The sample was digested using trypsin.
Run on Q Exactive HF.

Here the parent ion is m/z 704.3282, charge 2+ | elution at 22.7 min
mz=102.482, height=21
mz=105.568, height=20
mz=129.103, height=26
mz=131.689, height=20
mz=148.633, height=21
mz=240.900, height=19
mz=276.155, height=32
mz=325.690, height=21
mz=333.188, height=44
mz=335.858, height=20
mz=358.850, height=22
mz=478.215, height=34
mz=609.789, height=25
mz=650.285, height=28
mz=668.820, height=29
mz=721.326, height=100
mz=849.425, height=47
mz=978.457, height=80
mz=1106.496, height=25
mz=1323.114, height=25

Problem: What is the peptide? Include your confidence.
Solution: ATEQEKAAMDSAR
Confidence in the match: 0.99

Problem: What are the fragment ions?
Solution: 333.19 (y(3)), 650.29 (y(6)), 668.82 (y(12)++), 721.33 (y(7)), 849.43 (y(8)), 978.46 (y(9))

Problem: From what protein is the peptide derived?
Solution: Proteasome adapter and scaffold protein ECM29 (ECPAS, Q5VYK3), residues 1319 to 1331.

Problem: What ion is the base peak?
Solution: The annotation at m/z 721.326 is y(7), which stands for the last 7 residues (AAMDSAR), charge 1+.